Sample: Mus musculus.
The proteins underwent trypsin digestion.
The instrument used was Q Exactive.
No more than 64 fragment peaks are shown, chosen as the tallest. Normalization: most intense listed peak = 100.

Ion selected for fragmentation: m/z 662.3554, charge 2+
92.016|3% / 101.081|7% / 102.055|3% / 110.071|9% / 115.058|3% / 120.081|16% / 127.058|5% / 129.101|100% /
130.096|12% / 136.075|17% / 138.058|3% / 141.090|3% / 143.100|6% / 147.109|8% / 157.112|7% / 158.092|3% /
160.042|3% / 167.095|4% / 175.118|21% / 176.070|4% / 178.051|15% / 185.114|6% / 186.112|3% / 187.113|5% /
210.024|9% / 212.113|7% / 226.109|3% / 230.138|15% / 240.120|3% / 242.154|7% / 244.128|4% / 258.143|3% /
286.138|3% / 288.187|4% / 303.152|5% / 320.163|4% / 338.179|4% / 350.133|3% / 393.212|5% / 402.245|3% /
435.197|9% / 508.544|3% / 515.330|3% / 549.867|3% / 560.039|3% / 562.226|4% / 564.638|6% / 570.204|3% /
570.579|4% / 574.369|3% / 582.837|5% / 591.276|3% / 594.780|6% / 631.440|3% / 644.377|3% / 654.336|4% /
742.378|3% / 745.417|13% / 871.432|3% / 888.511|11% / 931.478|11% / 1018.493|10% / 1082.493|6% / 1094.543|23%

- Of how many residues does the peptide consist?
  10 amino acid residues.

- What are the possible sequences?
  TKYE(cam)TELNLR, high, 90%

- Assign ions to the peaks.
  175.118 y1 +R
402.245 y3 +NL
515.330 y4 +L
644.377 y5 +E
745.417 y6 +T
931.478 y7 +E(cam)
1094.543 y8 +Y
393.212 b3 +TKY
158.092 y1-17
102.055 E immonium
136.075 Y immonium

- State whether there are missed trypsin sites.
  1 altogether: after K2.

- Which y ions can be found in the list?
  y1, y3, y4, y5, y6, y7 and y8.